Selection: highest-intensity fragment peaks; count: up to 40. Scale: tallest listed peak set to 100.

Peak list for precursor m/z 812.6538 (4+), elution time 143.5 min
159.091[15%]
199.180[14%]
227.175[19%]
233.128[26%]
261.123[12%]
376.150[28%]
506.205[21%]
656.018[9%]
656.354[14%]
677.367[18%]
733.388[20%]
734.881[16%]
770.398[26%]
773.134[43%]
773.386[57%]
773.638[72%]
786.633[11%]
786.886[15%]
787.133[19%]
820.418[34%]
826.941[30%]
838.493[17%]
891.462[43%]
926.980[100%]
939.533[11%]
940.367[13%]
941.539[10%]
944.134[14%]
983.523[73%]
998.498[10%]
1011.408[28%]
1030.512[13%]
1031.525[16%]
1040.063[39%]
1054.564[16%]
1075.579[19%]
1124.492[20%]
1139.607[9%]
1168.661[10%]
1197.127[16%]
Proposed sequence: GTPYDTGYDQALLAEIADHFQPIRDEALK [90%]
Theoretical neutral mass: 3246.5833 Da
Precursor mass error: +0.9 ppm
Backbone bonds with an ion: 13 of 28
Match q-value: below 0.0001
Species: Enterocloster citroniae
Stretches of unproven order: G1-T2, P3-Y8, H19-Q21, P22-K29
Annotation: int(LL-CO) 199.180; int(LL) 227.175; int(PY-CO) 233.128; int(PY) 261.123; int(PYD) 376.150; y17³⁺ 656.018; y17³⁺ 13C 656.354; y11²⁺ 677.367; y12²⁺ 734.881; y13²⁺ 770.398; y27⁴⁺ 773.134; y27⁴⁺ 13C 773.386; y27⁴⁺ 13C2 773.638; y14²⁺ 826.941; y15²⁺ 891.462; y16²⁺ 926.980; y8 941.539; y17²⁺ 983.523; y27³⁺ 1030.512; y18²⁺ 1040.063; y19²⁺ 1075.579; y20²⁺ 1139.607; y21²⁺ 1197.127

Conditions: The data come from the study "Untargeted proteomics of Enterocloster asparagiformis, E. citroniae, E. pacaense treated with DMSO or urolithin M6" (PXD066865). The sample: material: cell lysate; treatment: vehicle (DMSO); time: 4 h. For digestion, trypsin was used. Run on Orbitrap Fusion.